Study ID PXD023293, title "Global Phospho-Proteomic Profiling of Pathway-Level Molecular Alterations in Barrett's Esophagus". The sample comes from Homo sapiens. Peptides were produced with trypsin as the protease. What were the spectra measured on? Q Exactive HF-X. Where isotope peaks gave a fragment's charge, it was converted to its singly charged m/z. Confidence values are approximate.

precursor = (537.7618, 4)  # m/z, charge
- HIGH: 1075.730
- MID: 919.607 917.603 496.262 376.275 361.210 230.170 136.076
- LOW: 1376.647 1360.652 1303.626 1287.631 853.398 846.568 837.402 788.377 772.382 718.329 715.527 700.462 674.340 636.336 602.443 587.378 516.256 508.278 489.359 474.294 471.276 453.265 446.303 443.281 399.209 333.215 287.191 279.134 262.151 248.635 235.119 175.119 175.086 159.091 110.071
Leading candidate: (+229.16)-GPSWDPFRDW(+15.99)YPHSR
Match probability: 25%
Lower-ranked matches: (+229.16)-GPSW(+15.99)DPFRDWYPHSR (25%); (+229.16)-GPSWDP(+15.99)FRDWYPHSR (25%); anything else (25%)
Peak labels, taking the likeliest candidate: 110.071 = H immonium | 136.076 = Y immonium | 159.091 = W immonium | 175.119 = y1+ | 230.170 = whole tag | 248.635 = y4++ | 262.151 = y2+ | 287.191 = b1+ | 399.209 = y3+ | 443.281 = a3+ | 453.265 = b3-H2O+ | 471.276 = b3+ | 496.262 = y4+ | 772.382 = b5+ | 1287.631 = b9+ | 1376.647 = y10+